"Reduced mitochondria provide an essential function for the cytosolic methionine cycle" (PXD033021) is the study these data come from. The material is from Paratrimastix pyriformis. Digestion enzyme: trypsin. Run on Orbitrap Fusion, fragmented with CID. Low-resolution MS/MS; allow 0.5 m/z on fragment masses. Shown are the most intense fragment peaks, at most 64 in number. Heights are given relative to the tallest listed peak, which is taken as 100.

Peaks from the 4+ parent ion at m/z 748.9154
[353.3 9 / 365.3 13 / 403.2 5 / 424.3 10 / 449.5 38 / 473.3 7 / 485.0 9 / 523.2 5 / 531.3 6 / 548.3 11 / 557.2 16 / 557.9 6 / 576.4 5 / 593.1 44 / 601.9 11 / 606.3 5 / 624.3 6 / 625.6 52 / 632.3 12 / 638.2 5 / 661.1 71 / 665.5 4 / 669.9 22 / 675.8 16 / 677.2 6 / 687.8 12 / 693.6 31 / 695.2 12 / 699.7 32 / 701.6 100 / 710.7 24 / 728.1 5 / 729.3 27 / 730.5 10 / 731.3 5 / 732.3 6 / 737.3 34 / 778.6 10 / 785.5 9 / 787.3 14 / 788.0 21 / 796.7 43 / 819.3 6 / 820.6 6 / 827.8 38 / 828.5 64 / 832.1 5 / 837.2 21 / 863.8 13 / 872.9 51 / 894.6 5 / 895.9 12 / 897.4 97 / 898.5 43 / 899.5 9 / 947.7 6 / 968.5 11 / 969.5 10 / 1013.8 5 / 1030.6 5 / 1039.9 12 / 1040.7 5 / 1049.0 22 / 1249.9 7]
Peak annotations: y3 +PMR 403.2, y6 +TGA 632.3, y7 +P 729.3, y7^2 365.3, y9 +PA 897.4, y9^2 449.5, y10 +A 968.5, y10^2 485.0, y13^2 +PAI 625.6, y14^2 +A 661.1, y15^2 +V 710.7, y17^2 +AT 796.7, y18^2 +A 832.1, y19^2 +Q 895.9, b5 785.5, b8 +SGT 1030.6, b10^2 +TA 601.9, b15^2 837.2, b16^2 +A 872.9, b20^2 1049.0, b14-18^2 778.6, b18-18^2 947.7, b20-18^2 1039.9, b12^2 or y15-18^2 701.6, b14^2 or y17-18^2 787.3, y7+i 730.5, y9+i 898.5
Candidate: (+229.16)-LESLLSGTTAQAATVAPAIAPAPTGAPMR
Reliability: very strong, 99%
Modifications: a TMT 6/10/11-plex tag on the N-terminus
Precursor mass error: +2.0 ppm
Backbone bonds with an ion: 13 of 28
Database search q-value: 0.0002
Protein match: Glycosyl group 1 family protein (PAPYR_8754, A0ABQ8UA14)
Protein positions: 1234-1262